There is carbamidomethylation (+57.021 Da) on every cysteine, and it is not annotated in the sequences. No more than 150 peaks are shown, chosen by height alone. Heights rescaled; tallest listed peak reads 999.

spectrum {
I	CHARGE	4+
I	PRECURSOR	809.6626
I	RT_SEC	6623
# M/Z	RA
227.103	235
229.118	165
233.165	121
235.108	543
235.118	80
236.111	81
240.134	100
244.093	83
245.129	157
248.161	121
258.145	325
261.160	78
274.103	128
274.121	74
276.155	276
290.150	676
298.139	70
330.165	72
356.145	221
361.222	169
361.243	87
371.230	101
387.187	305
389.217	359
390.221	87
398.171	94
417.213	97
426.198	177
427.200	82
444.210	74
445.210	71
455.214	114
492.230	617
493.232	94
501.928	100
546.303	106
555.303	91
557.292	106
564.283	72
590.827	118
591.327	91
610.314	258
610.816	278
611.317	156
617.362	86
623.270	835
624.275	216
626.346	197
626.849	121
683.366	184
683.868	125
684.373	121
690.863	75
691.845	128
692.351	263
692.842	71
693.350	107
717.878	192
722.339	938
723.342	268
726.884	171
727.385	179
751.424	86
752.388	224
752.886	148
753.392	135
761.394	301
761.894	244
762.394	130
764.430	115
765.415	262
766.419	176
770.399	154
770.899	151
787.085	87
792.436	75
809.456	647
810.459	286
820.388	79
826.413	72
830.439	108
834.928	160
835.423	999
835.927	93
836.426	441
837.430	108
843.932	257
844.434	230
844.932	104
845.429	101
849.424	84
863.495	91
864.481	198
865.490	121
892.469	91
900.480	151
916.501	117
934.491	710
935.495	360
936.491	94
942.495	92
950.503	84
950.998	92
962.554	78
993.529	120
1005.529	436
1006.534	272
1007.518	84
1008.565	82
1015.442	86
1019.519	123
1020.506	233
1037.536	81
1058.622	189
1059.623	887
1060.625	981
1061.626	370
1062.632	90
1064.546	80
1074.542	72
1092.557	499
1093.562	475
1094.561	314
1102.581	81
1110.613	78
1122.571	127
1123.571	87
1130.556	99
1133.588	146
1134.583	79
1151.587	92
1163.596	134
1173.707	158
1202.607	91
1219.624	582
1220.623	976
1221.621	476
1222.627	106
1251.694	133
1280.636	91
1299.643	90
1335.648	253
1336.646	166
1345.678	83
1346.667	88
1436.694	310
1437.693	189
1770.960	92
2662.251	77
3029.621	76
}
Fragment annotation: y2 (276.155) | y4 (492.230) | y5 (623.270) | y6 (722.339) | y7 (835.423) | y8 (934.491) | y9 (1005.529) | y10 (1092.557) | y11 (1163.596) | y12 (1220.623) | y12^2 (610.816) | y13 (1335.648) | y14 (1436.694) | b3 (290.150) | b4 (389.217) | b7 (751.424) | b10 (1008.565) | b11^2 (555.303) | b12^2 (590.827) | b13 (1251.694) | b13^2 (626.346) | b14^2 (683.366) | b15^2 (726.884) | b16^2 (770.399) | b17^2 (843.932) | b18^2 (900.480) | b24^2 (1151.587) | y2-18 (258.145) | y3-18 (387.187) | y10-18 (1074.542) | y12-18 (1202.607) | b9-17 (892.469) | b11-18^2 (546.303) | b15-18^2 (717.878) | b16-18^2 (761.394) | b17-18^2 (834.928) | a4 (361.222) | FL-28 internal (233.165) | SF internal (235.108) | PH internal (235.118) | DGA internal (244.093) | FL internal (261.160) | TDG internal (274.103) | LTD internal (330.165) | SAVL internal (371.230) | SF internal 13C (236.111) | b4 13C (390.221) | y4 13C (493.232) | b12^2 13C (591.327) | y12^2 13C (611.317) | y5 13C (624.275) | b13^2 13C (626.849) | b14^2 13C (683.868) | b14^2 13C2 (684.373) | y6 13C (723.342) | b15^2 13C (727.385) | b16-18^2 13C (761.894) | b16-18^2 13C2 (762.394) | b16^2 13C (770.899) | y7 13C (836.426) | y7 13C2 (837.430) | b17^2 13C (844.434) | b17^2 13C2 (844.932) | b17^2 13C3 (845.429) | y8 13C (935.495) | y8 13C2 (936.491) | y9 13C (1006.534) | y10 13C (1093.562) | y10 13C2 (1094.561) | y12 13C (1221.621) | y12 13C2 (1222.627) | y13 13C (1336.646) | y14 13C (1437.693)
Ranked matches: {"AAFVKPHGTVTAANSSFLTDGASAVLVMSEEK": 0.99}
Mods: none | Mass error: -0.6 ppm | Explained intensity: 61% | Bonds covered: 23 of 31 | Species: Dicentrarchus labrax | Observed mass: 3234.621 Da | Residues the ladder does not order: A1-F3, K5-H7, G8-V10, S29-E30, E31-K32

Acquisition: The sample derives from Dicentrarchus labrax. Sample details: material: liver; time: 85 days of feeding. Proteins were digested with trypsin. Spectrometer: Q Exactive.